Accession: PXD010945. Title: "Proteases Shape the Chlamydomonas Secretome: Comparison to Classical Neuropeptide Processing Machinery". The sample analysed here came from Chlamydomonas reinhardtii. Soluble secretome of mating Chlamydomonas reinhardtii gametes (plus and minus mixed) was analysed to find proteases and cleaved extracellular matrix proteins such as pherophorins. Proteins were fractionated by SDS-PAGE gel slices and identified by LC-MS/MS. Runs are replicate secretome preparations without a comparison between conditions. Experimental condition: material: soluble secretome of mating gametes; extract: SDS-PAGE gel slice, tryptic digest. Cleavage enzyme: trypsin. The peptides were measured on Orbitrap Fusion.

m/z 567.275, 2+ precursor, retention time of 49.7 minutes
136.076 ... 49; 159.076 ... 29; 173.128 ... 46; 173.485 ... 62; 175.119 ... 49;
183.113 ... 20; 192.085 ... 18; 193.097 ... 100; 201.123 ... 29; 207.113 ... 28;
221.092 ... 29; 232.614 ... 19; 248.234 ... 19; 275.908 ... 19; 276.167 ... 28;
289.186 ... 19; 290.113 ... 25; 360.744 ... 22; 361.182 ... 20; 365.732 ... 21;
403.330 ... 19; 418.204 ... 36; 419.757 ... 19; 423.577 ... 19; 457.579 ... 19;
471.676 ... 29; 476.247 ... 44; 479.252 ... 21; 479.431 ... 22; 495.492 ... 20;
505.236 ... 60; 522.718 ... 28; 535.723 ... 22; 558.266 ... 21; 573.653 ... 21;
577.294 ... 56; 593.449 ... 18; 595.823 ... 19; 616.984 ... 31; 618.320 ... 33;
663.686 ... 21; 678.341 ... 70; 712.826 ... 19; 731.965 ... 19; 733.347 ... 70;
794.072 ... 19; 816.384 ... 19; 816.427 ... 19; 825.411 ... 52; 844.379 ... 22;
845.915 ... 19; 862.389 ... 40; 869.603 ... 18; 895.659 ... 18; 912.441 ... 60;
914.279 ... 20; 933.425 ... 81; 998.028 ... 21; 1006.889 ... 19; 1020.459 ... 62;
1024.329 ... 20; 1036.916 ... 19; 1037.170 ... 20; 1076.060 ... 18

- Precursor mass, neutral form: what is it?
  In daltons, 1132.535, from (m/z − 1.00728) × 2.

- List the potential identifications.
  LSAEDLSGADR
Certainty: firm, 99%

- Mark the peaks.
  a2 173.128 | y1 175.119 | b2-H2O 183.113 | b2 201.123 | y3 361.182 | y4 418.204 | y5 505.236 | parent-H2O++ 558.266 | y6 618.320 | y7 733.347 | y8-H2O 844.379 | y8 862.389 | y9 933.425 | y10 1020.459

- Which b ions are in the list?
  b2.